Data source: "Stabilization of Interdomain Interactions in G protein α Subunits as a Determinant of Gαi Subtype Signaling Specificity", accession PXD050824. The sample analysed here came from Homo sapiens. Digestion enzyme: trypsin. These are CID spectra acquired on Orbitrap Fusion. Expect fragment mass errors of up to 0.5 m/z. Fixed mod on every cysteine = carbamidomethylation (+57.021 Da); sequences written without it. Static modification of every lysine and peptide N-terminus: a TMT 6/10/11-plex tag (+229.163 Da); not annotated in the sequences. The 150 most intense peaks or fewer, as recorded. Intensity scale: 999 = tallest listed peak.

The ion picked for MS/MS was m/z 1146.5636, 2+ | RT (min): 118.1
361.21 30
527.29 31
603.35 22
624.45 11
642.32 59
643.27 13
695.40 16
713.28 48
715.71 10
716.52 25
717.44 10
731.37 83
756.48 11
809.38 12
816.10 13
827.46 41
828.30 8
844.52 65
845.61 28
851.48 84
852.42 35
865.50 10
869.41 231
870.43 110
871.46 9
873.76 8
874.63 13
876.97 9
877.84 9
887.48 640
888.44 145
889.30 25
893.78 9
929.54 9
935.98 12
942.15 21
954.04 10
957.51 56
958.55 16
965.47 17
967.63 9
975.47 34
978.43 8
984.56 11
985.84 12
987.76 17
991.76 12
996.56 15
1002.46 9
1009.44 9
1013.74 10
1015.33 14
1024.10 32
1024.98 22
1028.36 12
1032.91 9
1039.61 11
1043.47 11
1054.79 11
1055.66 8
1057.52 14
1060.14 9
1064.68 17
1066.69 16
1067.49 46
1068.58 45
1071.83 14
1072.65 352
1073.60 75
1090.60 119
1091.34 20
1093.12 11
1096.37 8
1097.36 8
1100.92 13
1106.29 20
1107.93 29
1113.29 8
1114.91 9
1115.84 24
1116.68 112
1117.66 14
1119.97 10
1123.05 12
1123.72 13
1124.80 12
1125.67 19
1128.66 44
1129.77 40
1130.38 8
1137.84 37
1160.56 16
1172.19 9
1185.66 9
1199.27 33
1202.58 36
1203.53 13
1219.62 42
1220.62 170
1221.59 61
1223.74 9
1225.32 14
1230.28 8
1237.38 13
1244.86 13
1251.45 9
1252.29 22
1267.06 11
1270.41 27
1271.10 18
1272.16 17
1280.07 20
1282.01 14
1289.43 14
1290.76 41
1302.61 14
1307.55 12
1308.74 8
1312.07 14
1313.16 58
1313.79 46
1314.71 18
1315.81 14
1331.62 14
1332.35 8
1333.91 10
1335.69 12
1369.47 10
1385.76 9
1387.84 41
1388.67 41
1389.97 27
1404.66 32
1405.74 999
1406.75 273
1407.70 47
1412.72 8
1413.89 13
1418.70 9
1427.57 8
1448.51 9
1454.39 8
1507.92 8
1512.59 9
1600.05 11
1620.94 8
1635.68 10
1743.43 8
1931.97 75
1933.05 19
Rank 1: AMGNLQIDFADPSRADDAR
Match probability: 0.99
Molecular formula: C93[13C]4H155N28[15N]O33S | Error: -1.8 ppm | Cleavages seen: 10 of 18 | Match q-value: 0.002 | From protein: Guanine nucleotide-binding protein G(i) subunit alpha-2 (GNAI2, P04899) | Residues: 87-105 | Observed mass: 2291.113 Da | Residues the ladder does not order: A1-N4, P12-D16, A18-R19
Matched peaks:
361.21 → y3
603.35 → b4
716.52 → b5
717.44 → b5 13C
827.46 → b6-NH3
828.30 → b6-NH3 13C
844.52 → b6
869.41 → y8-H2O
887.48 → y8
888.44 → y8 13C
957.51 → b7
958.55 → b7 13C
1024.10 → b17++
1072.65 → b8
1137.84 → p-H2O++
1219.62 → b9
1220.62 → y11
1221.59 → y11 13C
1290.76 → b10
1387.84 → b11-H2O
1405.74 → b11
1406.75 → b11 13C
1931.97 → b16
1933.05 → b16 13C